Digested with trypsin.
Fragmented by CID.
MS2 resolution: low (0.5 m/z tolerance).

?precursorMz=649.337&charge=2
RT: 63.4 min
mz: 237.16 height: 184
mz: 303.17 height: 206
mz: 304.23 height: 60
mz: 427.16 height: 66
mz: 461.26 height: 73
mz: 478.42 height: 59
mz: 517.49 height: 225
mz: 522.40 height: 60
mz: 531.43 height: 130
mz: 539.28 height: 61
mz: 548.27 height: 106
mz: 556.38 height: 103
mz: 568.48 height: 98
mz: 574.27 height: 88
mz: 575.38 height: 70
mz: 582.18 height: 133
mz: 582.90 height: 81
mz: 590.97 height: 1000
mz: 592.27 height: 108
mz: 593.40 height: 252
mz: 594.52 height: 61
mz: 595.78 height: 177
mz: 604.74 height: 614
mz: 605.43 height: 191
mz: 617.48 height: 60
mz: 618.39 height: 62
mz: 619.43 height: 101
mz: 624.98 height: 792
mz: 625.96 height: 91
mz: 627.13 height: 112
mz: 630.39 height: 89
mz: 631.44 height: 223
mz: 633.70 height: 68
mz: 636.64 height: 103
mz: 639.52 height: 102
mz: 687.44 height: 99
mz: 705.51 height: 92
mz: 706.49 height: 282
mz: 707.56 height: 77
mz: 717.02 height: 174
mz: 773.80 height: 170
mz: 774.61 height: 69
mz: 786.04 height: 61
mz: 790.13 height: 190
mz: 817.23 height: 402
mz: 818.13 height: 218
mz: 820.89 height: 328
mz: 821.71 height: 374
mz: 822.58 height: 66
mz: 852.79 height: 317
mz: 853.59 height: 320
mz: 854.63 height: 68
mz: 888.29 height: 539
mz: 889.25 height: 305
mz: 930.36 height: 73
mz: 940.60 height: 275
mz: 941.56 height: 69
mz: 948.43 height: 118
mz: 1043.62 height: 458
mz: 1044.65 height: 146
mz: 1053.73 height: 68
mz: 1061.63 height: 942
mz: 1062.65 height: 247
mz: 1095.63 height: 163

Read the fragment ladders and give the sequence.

A neutral mass of 1296.659 Da follows from the precursor at m/z 649.337 with charge 2+.

y ladder (C-terminus first), start = water + proton (19.018):
y2 237.16: +218.14 = a gap consistent with A + F, or A + M(+15.99), or M + S
y4 478.42: +241.26 = a gap consistent with K/Q + L/I
y5 593.40: +114.98 = D
y6 706.49: +113.09 = L/I
y7 853.59: +147.10 = F
y8 940.60: +87.01 = S
y9 1053.73: +113.13 = L/I
Beyond the last y ion, up to the whole peptide (MH+): 243.94 = a gap consistent with D + E, or F + P, or L/I + M, or M(+15.99) + P

b ladder as read from the N-terminus, with a proton (1.007) as the base:
b(n) 592.27: +591.26 = a gap that this step does not resolve
b(n) 705.51: +113.24 = L/I
b(n) 948.43: +242.92 = a gap consistent with D + K/Q, or E + N, or G + W, or R + S
b(n) 1061.63: +113.20 = L/I
What is left from the last b ion to MH+ less water: 218.03 = a gap consistent with A + F, or A + M(+15.99), or M + S

Joining the ladders at b 948.43 and y 478.42: 128.18 = K/Q

Together the steps give [243.94]LSFLD(K/Q)L[218.14], with each open stretch written as its mass. Any L could be I.

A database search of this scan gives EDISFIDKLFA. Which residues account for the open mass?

ED weighs 244.070, for the gap of 243.94.
FA weighs 218.106, for the gap of 218.14.
Peptide mass: 1296.660 Da (calculated).

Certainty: near certain
Identified fragments: y2 at 237.16; b4-H2O at 427.16; y4-NH3 at 461.26; y4 at 478.42; b9++ at 531.43; b5-H2O at 574.27; b5 at 592.27; y5 at 593.40; y5 isotope at 594.52; b6-H2O at 687.44; b6 at 705.51; y6 at 706.49; y6 isotope at 707.56; y7 at 853.59; y7 isotope at 854.63; y8 at 940.60; y8 isotope at 941.56; b8 at 948.43; b9-H2O at 1043.62; b9-H2O isotope at 1044.65; y9 at 1053.73; b9 at 1061.63; b9 isotope at 1062.65